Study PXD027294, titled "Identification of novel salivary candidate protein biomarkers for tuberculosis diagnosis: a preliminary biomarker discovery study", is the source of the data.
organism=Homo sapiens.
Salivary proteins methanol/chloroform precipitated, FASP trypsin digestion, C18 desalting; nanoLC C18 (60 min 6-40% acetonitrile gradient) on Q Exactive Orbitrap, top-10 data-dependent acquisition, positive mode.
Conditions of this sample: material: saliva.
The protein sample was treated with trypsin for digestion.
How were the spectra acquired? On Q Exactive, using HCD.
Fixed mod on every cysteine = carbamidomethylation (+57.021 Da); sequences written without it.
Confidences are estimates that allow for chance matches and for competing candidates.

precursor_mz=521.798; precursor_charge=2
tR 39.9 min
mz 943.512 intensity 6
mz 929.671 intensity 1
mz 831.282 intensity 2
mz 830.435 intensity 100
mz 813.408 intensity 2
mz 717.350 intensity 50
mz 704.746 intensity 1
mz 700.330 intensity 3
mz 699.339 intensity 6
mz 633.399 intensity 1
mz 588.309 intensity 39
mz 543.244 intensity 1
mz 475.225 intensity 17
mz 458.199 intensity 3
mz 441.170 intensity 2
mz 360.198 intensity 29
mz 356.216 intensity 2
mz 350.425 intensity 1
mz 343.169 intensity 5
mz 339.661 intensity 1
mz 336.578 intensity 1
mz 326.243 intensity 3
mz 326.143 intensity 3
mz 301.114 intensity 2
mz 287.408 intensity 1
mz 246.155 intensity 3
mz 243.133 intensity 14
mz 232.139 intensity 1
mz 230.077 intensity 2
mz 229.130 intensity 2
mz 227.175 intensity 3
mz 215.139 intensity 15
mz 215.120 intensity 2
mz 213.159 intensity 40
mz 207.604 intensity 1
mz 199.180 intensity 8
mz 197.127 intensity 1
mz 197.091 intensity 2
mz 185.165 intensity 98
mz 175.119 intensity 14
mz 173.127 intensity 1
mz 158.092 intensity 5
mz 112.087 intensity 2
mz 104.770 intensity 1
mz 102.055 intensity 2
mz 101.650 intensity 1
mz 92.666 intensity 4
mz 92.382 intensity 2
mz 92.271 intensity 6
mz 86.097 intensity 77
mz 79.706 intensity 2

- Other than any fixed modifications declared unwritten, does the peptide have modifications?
  None to report.

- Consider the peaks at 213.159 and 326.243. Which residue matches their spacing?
  Gap of 113.084 observed, consistent with residue mass 113.084 for leucine or isoleucine (L/I).

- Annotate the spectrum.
  175.119  y1
246.155  y2
360.198  y3
475.225  y4
588.309  y5
717.350  y6
830.435  y7
943.512  y8
213.159  b2
326.243  b3
158.092  y1-NH3
229.130  y2-NH3
343.169  y3-NH3
458.199  y4-NH3
699.339  y6-H2O
700.330  y6-NH3
813.408  y7-NH3
185.165  a2
199.180  internal IL-CO
215.139  internal LE-CO
227.175  internal IL
230.077  internal DN
243.133  internal LE
301.114  internal DNA
356.216  internal ILE
86.097  imm(L/I)
102.055  imm(E)
112.087  imm(R-NH3)

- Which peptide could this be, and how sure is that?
  VILEIDNAR (confident, 99%)

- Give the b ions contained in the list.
  b2 and b3.